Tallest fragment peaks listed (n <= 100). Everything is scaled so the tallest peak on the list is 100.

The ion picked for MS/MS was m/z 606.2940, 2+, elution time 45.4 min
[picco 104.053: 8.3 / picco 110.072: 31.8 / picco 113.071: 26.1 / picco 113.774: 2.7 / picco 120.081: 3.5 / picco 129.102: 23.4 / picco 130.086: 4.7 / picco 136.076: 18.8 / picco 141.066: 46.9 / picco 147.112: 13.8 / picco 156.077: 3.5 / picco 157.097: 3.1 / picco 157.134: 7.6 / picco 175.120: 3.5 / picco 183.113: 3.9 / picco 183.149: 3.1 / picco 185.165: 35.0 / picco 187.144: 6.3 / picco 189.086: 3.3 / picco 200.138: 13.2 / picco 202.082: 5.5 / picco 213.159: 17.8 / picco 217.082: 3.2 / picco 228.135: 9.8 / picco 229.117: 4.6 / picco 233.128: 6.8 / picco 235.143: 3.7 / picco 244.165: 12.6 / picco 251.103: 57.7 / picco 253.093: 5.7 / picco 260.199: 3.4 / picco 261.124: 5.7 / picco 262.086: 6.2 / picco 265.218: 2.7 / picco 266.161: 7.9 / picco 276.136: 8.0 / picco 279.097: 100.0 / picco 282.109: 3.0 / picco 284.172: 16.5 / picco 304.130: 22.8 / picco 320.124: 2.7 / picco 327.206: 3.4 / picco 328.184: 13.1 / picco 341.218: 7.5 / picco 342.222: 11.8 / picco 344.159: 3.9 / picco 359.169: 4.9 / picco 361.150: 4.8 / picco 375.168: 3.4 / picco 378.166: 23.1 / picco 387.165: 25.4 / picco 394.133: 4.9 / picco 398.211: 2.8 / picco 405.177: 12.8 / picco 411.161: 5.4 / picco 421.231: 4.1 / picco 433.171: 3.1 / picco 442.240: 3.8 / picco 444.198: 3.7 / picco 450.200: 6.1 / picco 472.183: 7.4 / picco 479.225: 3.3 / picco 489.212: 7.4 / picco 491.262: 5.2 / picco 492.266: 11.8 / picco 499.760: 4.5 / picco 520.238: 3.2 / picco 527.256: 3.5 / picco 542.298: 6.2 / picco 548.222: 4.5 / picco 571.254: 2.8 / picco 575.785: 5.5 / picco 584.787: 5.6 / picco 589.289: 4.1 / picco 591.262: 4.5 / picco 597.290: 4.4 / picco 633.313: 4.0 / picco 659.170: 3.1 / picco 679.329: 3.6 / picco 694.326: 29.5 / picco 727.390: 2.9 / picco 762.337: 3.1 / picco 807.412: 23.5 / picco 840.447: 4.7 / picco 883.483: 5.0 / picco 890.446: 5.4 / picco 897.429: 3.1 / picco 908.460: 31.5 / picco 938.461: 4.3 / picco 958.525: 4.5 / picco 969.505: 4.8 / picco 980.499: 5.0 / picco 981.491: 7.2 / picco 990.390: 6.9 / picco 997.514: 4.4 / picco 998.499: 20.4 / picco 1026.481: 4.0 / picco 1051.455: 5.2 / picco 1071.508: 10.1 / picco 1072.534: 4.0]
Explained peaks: y1 +K (147.11); y2 +H (284.17); y3 +H (421.23); y4 +A (492.27); y6 +SD (694.33); y7 +L (807.41); y8 +T (908.46); b1 +[+43.0058]-P (141.07); b2 +Y (304.13); b3 +T (405.18); y1-H2O (129.10); y1-NH3 (130.09); y2-H2O (266.16); y5-H2O (589.29); y8-H2O (890.45); y9-H2O 2+ (527.26); b3-H2O (387.17); a1 (113.07); a2 (276.14); p-H2O 2+ (597.29); int(SDAH) (411.16); imm H (110.07); imm Y (136.08)
Match: [+43.0058]-PYTLSDAHHK, favoured, 80%; alternatively anything else, outside chance, 20%
Neutral mass: 1210.573 Da

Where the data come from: Protease: trypsin. Peptide fragmentation: HCD.